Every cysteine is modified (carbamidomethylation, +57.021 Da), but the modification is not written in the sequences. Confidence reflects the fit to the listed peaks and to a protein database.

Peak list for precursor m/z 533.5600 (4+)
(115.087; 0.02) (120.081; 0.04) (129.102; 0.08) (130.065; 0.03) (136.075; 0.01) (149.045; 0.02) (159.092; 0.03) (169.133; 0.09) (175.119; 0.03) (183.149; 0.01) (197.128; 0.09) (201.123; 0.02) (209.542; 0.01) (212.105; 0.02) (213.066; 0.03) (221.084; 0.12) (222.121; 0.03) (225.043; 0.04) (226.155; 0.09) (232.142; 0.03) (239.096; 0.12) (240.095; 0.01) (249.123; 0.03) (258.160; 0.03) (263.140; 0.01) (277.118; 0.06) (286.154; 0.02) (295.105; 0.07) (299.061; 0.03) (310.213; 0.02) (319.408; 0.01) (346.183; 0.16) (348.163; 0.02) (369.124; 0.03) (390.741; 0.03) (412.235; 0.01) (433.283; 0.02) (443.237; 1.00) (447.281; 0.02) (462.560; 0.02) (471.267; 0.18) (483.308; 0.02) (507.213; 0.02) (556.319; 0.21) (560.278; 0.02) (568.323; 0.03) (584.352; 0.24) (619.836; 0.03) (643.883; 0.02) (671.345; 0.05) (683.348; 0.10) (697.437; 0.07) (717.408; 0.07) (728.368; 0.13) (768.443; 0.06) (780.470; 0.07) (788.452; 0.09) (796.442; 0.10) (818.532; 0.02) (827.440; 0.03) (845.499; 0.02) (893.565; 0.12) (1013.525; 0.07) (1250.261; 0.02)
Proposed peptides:
#1 ARKDIPVLPKWVGDLPNGR (almost certain, 99%)
Precursor error: +2.2 ppm; Explained intensity: 72%; Backbone bonds with an ion: 13 of 18; Source protein: Mucin-like protein 1 (MUCL1, Q96DR8); Species: Homo sapiens; Measured neutral mass: 2130.211 Da; Residues the ladder does not order: A1-D4, P6-V7, P9-K10
Annotation: y4 443.237 | b5 584.352 | y5 556.319 | b4 471.267 | y3 346.183 | y7 728.368 | b8 893.565 | internal PKWVGD 683.348 | b14^2+ 788.452 | internal PV 197.128 | internal PV-CO 169.133 | internal PK 226.155 | b7 780.470 | y13-NH3^2+ 717.408 | y9 1013.525 | y6 671.345 | y1 175.119 | b7^2+ 390.741 | y8 827.440 | y4^2+ 222.121 | imm. W 159.092 | internal WV-CO 258.160 | y11^2+ 619.836 | internal PKWVG 568.323 | y2 232.142 | b8^2+ 447.281 | internal IPV 310.213 | b11-H2O^2+ 643.883 | internal WV 286.154 | internal PKW 412.235

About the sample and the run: Sample origin: Homo sapiens. Fragmentation = HCD.